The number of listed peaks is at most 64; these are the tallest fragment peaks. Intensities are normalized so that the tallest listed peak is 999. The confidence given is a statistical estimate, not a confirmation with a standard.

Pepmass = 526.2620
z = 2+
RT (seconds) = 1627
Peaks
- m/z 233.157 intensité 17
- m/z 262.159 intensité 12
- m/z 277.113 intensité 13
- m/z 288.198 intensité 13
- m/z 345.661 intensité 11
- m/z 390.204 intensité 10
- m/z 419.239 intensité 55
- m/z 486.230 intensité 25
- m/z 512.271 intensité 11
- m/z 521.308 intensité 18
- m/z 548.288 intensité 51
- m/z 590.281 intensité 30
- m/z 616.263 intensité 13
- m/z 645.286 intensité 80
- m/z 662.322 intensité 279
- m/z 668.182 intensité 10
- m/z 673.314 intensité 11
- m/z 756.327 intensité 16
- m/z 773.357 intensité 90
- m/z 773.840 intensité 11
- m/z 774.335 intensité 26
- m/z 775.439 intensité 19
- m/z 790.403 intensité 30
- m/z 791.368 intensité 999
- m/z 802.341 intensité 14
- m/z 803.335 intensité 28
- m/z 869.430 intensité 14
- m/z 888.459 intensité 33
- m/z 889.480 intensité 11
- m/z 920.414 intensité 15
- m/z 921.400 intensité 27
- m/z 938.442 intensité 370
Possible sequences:
#1 LFENEMLR (firm)
Modified residues: none
Explained intensity: 84%
Species: Periconia digitata
Measured neutral mass: 1050.509 Da
Fragment matches: 288.198 = y2; 390.204 = b3; 419.239 = y3; 486.230 = b4-H2O; 548.288 = y4; 616.263 = b5-NH3; 662.322 = y5; 773.357 = y6-H2O; 774.335 = y6-NH3; 791.368 = y6; 920.414 = y7-H2O; 921.400 = y7-NH3; 938.442 = y7

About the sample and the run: Organism: Periconia digitata. Sample conditions: strain: Y3 (CNCM I-4278); material: mycelium. The proteins were cleaved with trypsin. Data were collected on timsTOF Pro.